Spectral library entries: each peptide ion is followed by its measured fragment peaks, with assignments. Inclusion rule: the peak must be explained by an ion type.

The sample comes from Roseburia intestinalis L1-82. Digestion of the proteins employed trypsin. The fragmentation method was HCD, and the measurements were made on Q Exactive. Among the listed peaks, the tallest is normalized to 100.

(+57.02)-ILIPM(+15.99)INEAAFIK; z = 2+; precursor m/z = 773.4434
120.0810	15	imm. F
129.1023	11	y1-H2O
130.0863	4	y1-NH3
143.1179	76	a1
147.1127	8	y1
171.1126	3	b1
183.1490	8	internal IP-CO
211.1442	5	internal IP
245.0954	8	internal PM(+15.99)
256.2017	100	a2
260.1968	3	y2
284.1967	70	b2
358.1794	5	internal IPM(+15.99)
397.2813	5	b3
407.2652	2	y3
472.2228	2	internal PM(+15.99)IN
478.3015	3	y4
543.3020	2	y10-CH4SO^2+
543.8065	3	y10-CH4SO^2+ isotope
549.3393	3	y5
575.3026	11	y10^2+
601.2637	2	internal PM(+15.99)INE
792.4263	4	y7
905.5078	3	y8
1085.5991	23	y10-CH4SO
1149.5984	22	y10
1198.6831	4	y11-CH4SO
1262.6848	4	y11
P(correct): 0.85

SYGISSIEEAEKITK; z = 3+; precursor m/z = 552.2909
129.1022	29	y1-H2O
130.0862	6	y1-NH3
136.0756	48	imm. Y
143.1177	24	internal GI-CO
147.1126	9	y1
171.1126	12	internal GI
173.1284	10	internal IS-CO
201.1229	6	internal IS
215.1388	4	internal IT
223.1074	100	a2
240.1338	6	internal EK-H2O
243.1338	5	internal IE
248.1599	7	y2
251.1022	11	b2
258.1447	5	internal EK
308.1231	10	b3
361.2443	4	y3
489.3392	4	y4
574.3113	3	y10^2+
617.8287	13	y11^2+
689.4162	7	y6
702.8826	11	y13^2+
818.4600	8	y7
947.5049	17	y8
1060.5908	4	y9
1147.6223	4	y10
1234.6586	7	y11
P(correct): 0.99